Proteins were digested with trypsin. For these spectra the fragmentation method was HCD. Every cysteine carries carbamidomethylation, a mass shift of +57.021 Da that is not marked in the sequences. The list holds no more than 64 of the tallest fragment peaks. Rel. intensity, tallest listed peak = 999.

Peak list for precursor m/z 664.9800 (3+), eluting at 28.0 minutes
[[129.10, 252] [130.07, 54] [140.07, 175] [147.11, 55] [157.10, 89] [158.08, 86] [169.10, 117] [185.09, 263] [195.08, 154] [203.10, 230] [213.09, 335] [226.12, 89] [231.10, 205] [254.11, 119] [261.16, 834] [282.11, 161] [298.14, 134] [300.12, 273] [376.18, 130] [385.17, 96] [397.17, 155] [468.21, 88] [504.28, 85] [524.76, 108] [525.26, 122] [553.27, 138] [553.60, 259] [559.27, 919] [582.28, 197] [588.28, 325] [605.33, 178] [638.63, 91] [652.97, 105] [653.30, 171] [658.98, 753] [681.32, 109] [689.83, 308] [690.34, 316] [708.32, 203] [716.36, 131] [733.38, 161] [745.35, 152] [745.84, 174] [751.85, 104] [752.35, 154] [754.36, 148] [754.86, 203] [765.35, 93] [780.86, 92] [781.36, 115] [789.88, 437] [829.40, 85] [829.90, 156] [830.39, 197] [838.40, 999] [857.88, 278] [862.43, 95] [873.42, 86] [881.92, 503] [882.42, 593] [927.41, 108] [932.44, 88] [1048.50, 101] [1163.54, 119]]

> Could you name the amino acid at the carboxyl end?
Residue: lysine (K).

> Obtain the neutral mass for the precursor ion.
That works out to 1991.918 Da: (m/z − 1.00728) × 3.

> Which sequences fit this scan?
ETSPAESKDWEQTKDNK, very strong, 99%

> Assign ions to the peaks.
129.10 is y1-H2O; 147.11 is y1; 157.10 is internal SP-CO; 169.10 is internal PA; 185.09 is internal SP; 203.10 is a2; 213.09 is b2-H2O; 231.10 is b2; 261.16 is y2; 298.14 is internal PAE; 300.12 is b3-H2O; 376.18 is y3; 385.17 is internal SPAE; 397.17 is b4-H2O; 468.21 is b5-H2O; 504.28 is y4; 524.76 is y8^2+; 525.26 is y8^2+ isotope; 559.27 is y14^3+; 582.28 is y9^2+; 588.28 is y15^3+; 605.33 is y5; 658.98 is parent-H2O^3+; 681.32 is y11-NH3^2+; 689.83 is y11^2+; 690.34 is y11^2+ isotope; 716.36 is y6-NH3; 733.38 is y6; 745.35 is y12-H2O^2+; 745.84 is y12-NH3^2+; 754.36 is y12^2+; 754.86 is y12^2+ isotope; 780.86 is y13-H2O^2+; 781.36 is y13-NH3^2+; 789.88 is y13^2+; 829.40 is y14-H2O^2+; 829.90 is y14-H2O^2+ isotope; 830.39 is b8; 838.40 is y14^2+; 857.88 is b15-H2O^2+; 862.43 is y7; 881.92 is y15^2+; 882.42 is y15^2+ isotope; 927.41 is b9-H2O; 932.44 is y16^2+; 1048.50 is y8; 1163.54 is y9